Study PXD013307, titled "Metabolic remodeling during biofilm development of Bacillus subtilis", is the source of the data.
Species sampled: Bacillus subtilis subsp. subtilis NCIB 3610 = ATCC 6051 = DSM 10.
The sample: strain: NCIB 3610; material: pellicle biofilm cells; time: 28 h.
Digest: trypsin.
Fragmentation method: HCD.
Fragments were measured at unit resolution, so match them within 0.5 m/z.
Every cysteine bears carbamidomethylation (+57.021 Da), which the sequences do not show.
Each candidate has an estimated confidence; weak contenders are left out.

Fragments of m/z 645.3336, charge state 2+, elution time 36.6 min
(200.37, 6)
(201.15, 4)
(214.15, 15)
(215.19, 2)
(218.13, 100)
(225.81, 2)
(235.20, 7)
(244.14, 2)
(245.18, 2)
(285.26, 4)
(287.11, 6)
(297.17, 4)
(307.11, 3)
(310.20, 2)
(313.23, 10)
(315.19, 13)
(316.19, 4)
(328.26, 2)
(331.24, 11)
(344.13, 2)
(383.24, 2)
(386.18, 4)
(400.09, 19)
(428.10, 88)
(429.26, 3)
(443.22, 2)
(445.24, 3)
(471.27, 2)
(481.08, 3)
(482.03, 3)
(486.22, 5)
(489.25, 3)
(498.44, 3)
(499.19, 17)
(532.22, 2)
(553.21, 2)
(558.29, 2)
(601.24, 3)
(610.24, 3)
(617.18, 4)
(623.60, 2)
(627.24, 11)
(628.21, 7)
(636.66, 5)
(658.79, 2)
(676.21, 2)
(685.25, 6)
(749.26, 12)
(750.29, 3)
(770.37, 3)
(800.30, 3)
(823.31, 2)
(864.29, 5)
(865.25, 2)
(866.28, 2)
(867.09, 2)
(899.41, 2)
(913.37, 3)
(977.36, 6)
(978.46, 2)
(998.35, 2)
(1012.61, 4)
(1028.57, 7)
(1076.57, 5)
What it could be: {"NVVIDPVM[Oxidation]VCK": "90%"}
Molecular formula: C55H96N14O17S2 | Calculated monoisotopic mass: 1288.6519 Da | Bonds covered: 6 of 10 | Precursor neutral mass: 1288.653 Da | Stretches of unproven order: N1-V2, P6-V7, M8-V9, C10-K11
Peak labels: 214.15 b2, 285.26 a3, 307.11 y2, 313.23 b3, 553.21 y4, 749.26 y6, 750.29 y6+i, 864.29 y7, 865.25 y7+i, 977.36 y8, 978.46 y8+i, 1076.57 y9